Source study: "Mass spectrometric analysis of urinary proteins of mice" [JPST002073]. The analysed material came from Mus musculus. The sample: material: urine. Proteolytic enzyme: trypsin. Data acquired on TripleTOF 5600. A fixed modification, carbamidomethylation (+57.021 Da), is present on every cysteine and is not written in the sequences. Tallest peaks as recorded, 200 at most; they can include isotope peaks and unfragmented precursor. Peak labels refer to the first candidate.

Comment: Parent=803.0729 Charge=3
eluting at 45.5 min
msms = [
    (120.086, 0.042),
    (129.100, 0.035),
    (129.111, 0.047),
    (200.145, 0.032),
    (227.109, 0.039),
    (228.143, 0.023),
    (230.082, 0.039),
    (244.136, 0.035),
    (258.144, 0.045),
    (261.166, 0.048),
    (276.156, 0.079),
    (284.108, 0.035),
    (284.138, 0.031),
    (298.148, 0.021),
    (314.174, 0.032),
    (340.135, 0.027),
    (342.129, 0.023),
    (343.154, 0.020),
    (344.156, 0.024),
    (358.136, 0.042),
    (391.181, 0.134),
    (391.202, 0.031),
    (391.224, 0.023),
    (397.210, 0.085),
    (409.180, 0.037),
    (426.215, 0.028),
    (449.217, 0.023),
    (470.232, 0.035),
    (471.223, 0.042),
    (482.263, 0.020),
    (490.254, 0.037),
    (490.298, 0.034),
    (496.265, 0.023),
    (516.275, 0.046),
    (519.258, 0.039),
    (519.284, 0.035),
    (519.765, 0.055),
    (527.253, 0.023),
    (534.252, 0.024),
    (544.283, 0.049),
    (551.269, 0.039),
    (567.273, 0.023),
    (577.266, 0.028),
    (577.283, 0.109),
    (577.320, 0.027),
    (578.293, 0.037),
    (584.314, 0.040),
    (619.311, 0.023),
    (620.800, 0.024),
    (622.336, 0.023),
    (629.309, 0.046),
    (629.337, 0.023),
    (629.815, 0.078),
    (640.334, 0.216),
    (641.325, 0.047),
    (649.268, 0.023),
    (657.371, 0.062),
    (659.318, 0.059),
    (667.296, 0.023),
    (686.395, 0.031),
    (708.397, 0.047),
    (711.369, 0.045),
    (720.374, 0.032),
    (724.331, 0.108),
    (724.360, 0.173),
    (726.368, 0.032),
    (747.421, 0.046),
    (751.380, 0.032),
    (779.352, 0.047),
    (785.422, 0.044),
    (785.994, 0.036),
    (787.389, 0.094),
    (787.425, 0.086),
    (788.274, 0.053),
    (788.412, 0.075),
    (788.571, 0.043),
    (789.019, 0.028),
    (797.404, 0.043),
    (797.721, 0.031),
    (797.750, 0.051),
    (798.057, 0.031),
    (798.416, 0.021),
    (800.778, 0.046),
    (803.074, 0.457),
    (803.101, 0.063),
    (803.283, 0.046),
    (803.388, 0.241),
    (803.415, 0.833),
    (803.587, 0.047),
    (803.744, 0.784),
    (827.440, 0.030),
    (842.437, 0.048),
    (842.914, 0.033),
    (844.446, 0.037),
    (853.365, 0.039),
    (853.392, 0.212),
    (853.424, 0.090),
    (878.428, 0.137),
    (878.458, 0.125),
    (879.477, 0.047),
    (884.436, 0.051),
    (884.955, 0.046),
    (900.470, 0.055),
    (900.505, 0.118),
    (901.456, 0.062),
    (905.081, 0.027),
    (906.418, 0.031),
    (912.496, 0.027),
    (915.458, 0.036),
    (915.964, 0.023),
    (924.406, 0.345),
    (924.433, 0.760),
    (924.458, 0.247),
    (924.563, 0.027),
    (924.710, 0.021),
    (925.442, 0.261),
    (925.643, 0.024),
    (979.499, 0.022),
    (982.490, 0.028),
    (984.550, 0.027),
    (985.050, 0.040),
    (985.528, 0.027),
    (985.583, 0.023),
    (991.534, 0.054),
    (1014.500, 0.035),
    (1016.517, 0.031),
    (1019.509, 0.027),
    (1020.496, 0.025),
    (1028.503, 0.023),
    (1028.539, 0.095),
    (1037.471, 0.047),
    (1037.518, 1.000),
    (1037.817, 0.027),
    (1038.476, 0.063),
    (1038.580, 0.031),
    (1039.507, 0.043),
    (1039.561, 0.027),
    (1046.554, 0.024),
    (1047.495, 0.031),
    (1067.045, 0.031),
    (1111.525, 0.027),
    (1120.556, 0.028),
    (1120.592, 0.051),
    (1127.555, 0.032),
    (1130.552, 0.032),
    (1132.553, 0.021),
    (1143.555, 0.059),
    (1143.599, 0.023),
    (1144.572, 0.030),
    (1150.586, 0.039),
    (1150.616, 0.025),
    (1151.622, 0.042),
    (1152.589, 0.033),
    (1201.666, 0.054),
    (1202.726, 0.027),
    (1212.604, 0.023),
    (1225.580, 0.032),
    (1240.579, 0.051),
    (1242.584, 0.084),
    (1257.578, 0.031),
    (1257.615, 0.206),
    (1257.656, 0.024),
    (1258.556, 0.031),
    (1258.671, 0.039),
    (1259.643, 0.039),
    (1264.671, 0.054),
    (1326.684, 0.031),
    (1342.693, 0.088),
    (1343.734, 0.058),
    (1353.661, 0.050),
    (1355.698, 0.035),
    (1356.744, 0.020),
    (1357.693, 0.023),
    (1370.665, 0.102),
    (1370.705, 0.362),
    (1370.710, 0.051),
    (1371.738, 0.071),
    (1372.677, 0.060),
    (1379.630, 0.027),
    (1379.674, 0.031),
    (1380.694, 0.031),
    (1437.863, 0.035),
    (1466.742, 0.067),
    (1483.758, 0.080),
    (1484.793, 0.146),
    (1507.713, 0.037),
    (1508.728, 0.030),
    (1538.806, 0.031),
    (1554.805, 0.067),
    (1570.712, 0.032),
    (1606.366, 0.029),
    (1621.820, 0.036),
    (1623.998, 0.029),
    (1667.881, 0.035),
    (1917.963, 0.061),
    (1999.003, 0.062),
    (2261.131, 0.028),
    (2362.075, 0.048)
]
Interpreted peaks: 258.144 -> y2-H2O, 276.156 -> y2, 314.174 -> internal-IAE, 342.129 -> internal-DPE, 358.136 -> internal-QDN, 391.181 -> y3, 397.210 -> internal-PEGL, 470.232 -> b4, 471.223 -> internal-LQDN, 490.254 -> y4, 519.258 -> y9^2, 527.253 -> b5, 577.283 -> y5, 620.800 -> b11-NH3^2, 629.309 -> b11^2, 640.334 -> b6, 724.360 -> y6, 787.389 -> b7, 797.404 -> precursor-NH3^3, 803.074 -> precursor^3, 842.437 -> b15^2, 853.392 -> y7, 884.436 -> y15^2, 900.470 -> b8, 906.418 -> y8-H2O, 924.433 -> y8, 1019.509 -> y9-H2O, 1020.496 -> y9-NH3, 1028.539 -> b9, 1037.518 -> y9, 1143.555 -> b10, 1150.586 -> y10, 1240.579 -> b11-NH3, 1257.615 -> b11, 1342.693 -> a12, 1353.661 -> b12-NH3, 1370.705 -> b12, 1379.674 -> y12, 1466.742 -> b13-NH3, 1483.758 -> b13, 1507.713 -> y13, 1508.728 -> y13+i, 1554.805 -> b14, 1917.963 -> b17, 1999.003 -> b18-H2O, 2261.131 -> b20
Candidate: KDPEGLFLQDNIIAEFSVDEK [secure, 99%]
Modifications: none | Monoisotopic mass: 2406.1955 Da | Precursor mass error: +0.6 ppm | Bond coverage: 17 of 20 | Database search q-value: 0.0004 | Protein: Retinol-binding protein 4 (Rbp4, Q00724) | Location: 48-68 | Taxon: Mus musculus | Observed mass: 2406.197 Da | Order taken from the database: K1-E4